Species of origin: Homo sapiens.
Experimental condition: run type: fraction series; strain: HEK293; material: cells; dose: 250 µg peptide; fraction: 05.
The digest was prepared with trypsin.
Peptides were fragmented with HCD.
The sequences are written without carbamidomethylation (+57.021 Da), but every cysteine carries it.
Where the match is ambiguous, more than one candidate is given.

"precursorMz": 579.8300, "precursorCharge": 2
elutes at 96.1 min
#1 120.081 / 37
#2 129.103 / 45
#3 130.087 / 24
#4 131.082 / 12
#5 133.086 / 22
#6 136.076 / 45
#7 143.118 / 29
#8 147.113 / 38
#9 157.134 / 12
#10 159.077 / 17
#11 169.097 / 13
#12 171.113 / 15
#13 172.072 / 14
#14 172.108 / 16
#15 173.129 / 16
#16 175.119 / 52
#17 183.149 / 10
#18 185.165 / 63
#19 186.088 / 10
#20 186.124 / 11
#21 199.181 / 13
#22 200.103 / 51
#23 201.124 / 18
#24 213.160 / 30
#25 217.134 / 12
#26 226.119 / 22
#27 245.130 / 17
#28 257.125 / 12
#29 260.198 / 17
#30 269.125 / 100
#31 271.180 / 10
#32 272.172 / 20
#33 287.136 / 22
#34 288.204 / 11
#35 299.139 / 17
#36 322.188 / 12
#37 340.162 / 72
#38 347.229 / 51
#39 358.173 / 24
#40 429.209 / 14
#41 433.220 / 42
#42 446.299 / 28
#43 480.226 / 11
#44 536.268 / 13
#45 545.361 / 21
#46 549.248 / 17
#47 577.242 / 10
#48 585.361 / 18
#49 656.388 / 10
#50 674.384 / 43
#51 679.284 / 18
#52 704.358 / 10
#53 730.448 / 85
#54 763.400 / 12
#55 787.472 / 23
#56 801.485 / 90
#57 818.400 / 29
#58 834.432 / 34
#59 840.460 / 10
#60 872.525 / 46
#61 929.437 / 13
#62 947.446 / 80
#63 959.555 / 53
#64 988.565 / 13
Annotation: 147.113 -> y1 +K, 260.198 -> y2 +L, 347.229 -> y3 +S, 446.299 -> y4 +V, 545.361 -> y5 +V, 730.448 -> y7 +GQ, 801.485 -> y8 +A, 872.525 -> y9 +A, 959.555 -> y10 +S, 200.103 -> b2 +(carb)-GV, 287.136 -> b3 +S, 358.173 -> b4 +A, 429.209 -> b5 +A, 129.103 -> y1-H2O, 130.087 -> y1-NH3, 269.125 -> b3-H2O, 340.162 -> b4-H2O, 172.108 -> a2, 131.082 -> internal-SA-CO, 159.077 -> internal-SA, 173.129 -> internal-SL-CO, 186.088 -> internal-GQ, 201.124 -> internal-SL, 257.125 -> internal-AGQ
Ranking:
1. (carb)-GVSAAGQVVSLK [fairly high, 90%]
Modifications: carbamylation on the N-terminus
Formula: C49H87N15O17
Matched intensity: 50%
Organism: Homo sapiens